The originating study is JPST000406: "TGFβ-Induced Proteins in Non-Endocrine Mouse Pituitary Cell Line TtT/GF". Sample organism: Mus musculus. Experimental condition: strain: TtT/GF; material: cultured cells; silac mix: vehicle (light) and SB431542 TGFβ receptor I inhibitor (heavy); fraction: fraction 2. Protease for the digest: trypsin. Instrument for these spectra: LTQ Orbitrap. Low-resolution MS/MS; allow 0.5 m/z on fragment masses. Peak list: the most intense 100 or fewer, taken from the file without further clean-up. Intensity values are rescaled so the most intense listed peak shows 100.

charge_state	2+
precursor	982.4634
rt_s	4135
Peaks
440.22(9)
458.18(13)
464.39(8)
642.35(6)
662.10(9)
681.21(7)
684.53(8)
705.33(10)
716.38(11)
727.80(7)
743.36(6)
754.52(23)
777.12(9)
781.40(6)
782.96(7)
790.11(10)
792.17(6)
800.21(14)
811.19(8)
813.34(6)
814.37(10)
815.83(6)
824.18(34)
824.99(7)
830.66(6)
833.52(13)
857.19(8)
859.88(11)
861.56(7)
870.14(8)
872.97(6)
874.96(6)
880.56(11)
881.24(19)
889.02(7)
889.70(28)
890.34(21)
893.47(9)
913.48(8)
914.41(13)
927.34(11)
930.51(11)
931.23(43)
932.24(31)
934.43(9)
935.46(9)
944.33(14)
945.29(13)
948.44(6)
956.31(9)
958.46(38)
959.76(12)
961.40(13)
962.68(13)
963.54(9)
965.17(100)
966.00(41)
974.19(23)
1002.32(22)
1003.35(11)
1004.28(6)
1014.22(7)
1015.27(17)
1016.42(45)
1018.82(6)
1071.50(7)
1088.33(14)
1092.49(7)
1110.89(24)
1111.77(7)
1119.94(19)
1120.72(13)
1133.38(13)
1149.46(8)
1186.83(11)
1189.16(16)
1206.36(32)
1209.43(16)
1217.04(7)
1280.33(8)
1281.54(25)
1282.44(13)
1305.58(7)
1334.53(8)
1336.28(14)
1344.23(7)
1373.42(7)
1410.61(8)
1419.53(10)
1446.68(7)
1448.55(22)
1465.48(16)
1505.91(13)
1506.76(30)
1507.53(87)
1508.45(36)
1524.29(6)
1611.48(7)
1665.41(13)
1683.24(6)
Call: SVIGTPEFMAPEMYEEK[Label:13C(6)]
Certainty: high
Runners-up: none found
Mods: a heavy SILAC label on K17; Formula: C81[13C]6H132N18O29S2; Calculated monoisotopic mass: 1962.9050 Da; Mass error: +3.7 ppm; Bond coverage: 5 of 16; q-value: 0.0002; Observed mass: 1962.912 Da; Order taken from the database: S1-T5, P6-E7, P11-K17
Fragment annotation: b5-H2O+ at 440.22; b5+ at 458.18; y5+ or y11++ at 705.33; b8-H2O+ at 813.34; y7+ at 931.23; y7+ iso1 at 932.24; b9-H2O+ at 944.33; y8+ at 1002.32; y8+ iso1 at 1003.35; b10-H2O+ at 1015.27; y9+ at 1133.38; y10+ at 1280.33; y12+ at 1506.76